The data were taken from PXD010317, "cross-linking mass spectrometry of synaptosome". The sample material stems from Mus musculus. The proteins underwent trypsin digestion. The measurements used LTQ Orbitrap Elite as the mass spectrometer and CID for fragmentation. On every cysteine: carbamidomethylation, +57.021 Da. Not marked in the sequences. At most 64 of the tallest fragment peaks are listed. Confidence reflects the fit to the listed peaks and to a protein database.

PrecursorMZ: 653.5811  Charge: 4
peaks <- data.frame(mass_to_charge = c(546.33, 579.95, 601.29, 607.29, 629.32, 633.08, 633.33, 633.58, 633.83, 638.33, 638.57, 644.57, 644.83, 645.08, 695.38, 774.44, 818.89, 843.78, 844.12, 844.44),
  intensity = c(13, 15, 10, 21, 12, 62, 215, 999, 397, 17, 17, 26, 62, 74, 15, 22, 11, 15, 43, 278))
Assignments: [(546.33, "y4"), (774.44, "y6")]
Peptide: AFWDVHRPVPGCVNTTEVDIK[Carbamyl]K - doubtful; AFWDVHRPVPGCVNTTEVDIKK[Carbamyl] - doubtful; [Carbamyl]-AFWDVHRPVPGCVNTTEVDIKK - doubtful
The fragments leave the site open.
Neutral mass: 2610.295 Da